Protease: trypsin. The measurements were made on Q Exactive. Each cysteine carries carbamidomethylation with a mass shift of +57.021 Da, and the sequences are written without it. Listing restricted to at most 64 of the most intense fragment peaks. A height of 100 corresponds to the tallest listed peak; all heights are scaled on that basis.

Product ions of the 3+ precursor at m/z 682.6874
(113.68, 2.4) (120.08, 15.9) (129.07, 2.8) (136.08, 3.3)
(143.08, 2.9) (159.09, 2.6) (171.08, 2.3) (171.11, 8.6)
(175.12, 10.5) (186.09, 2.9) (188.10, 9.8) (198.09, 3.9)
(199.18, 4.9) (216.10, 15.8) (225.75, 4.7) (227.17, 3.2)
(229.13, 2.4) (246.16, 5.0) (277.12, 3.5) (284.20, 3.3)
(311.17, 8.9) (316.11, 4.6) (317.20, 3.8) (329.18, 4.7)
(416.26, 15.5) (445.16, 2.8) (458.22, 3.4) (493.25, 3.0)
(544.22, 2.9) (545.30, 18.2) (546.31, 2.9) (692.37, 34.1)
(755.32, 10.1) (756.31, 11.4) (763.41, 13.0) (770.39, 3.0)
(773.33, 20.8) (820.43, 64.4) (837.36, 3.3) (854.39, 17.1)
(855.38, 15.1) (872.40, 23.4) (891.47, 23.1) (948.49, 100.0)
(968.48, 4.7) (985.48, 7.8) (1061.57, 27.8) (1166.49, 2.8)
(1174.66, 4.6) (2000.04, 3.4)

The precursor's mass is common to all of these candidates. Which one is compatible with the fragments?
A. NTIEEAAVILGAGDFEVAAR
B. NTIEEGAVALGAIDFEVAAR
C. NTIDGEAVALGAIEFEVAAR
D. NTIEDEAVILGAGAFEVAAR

D, peptide NTIEDEAVILGAGAFEVAAR. Counting the matched b and y ions gives 9 for A, 9 for B, 8 for C and 18 for D.

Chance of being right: 0.99
Peak identities:
y(10)	948.49
y(8)	820.43
y(6)	692.37
y(11)	1061.57
b(8)	872.40
y(9)	891.47
b(7)	773.33
y(5)	545.30
b(8)-18	854.39
F immonium	120.08
b(2)	216.10
y(4)	416.26
b(8)-17	855.38
y(7)	763.41
b(7)-17	756.31
y(1)	175.12
b(7)-18	755.32
a(2)	188.10
b(3)-18	311.17
AV internal	171.11
b(9)	985.48
y(2)	246.16
IL-28 internal	199.18
b(3)	329.18
y(12)	1174.66
DEA internal	316.11
b(2)-18	198.09
y(3)	317.20
FE internal	277.12
b(4)	458.22
AVI internal	284.20
IL internal	227.17
GAG internal	186.09
AA internal	143.08
EDEA internal	445.16
GA internal	129.07
y(2)-17	229.13